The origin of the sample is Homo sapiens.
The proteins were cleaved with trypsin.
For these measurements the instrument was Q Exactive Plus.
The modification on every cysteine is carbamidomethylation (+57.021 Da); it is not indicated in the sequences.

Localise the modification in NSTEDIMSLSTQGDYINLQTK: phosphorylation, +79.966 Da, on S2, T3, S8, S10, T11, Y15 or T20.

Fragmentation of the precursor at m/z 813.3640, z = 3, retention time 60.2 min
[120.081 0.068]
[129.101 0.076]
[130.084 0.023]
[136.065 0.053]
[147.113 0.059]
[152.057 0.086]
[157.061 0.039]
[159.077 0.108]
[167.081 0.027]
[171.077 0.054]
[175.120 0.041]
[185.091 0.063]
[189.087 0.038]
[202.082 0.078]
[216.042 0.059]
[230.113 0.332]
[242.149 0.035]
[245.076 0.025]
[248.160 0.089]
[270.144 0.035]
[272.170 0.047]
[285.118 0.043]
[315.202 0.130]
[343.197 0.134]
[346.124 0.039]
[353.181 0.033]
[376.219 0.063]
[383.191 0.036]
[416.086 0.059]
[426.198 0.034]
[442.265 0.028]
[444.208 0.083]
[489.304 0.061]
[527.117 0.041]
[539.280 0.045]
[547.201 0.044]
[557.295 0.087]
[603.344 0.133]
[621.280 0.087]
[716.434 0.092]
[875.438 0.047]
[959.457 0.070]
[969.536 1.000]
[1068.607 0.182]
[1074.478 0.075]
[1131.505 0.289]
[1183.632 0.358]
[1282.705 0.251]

Site = Y15; peptide = NSTEDIMSLSTQGDY(+79.97)INLQTK. A fit to y7 at 959.457, y8 at 1074.478 and y9 at 1131.505 is obtained with Y15 and not with T11. When tested against y7 at 959.457, y8 at 1074.478 and y9 at 1131.505, the placement at Y15 holds and the placement at S10 does not. Take y2 at 248.160, y5 at 603.344 and y6 at 716.434: this evidence fits Y15 and not T20.

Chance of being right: 99%
Assignments:
mz,ion
129.101,y1-H2O
130.084,y1-NH3
147.113,y1
202.082,b2
216.042,imm(Y(ph))
248.160,y2
285.118,b3-H2O
343.197,internal LQT
346.124,internal TED
376.219,y3
416.086,internal GDY(+79.97)
489.304,y4
547.201,b5
603.344,y5
621.280,y10-H2O^2
716.434,y6
959.457,y7
1074.478,y8
1131.505,y9